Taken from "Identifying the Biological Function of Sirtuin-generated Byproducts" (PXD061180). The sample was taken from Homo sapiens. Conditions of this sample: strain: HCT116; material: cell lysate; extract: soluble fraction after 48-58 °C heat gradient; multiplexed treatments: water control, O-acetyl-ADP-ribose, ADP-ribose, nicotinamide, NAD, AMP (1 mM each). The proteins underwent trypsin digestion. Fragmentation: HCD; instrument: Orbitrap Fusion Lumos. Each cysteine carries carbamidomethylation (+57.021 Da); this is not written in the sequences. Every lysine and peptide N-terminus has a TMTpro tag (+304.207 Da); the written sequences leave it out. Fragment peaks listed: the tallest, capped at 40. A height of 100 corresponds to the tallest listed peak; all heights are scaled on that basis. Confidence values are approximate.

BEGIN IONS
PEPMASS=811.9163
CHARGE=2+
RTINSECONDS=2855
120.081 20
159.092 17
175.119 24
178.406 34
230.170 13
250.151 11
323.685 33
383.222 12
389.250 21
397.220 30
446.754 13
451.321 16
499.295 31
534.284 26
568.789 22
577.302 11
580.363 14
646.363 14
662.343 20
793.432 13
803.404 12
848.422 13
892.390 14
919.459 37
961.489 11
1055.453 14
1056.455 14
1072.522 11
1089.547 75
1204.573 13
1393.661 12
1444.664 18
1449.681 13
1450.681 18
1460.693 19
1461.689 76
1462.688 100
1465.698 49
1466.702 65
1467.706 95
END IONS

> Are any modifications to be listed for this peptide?
No, there is none to report.

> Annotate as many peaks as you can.
Imm-W = 159.092; y1 = 175.119; y3 = 389.250; b2 = 534.284; b3 = 662.343; p-NH3(2+) = 803.404; b4 = 848.422; b5 = 919.459; y7 = 961.489; y8-NH3 = 1072.522; y8 = 1089.547; y9 = 1204.573

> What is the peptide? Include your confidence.
* NDQWAWETLR | 99%

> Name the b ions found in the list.
b2, b3, b4 and b5.

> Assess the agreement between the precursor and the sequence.
Calc. m/z 811.9159, error +0.4 ppm.

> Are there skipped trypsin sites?
There are none.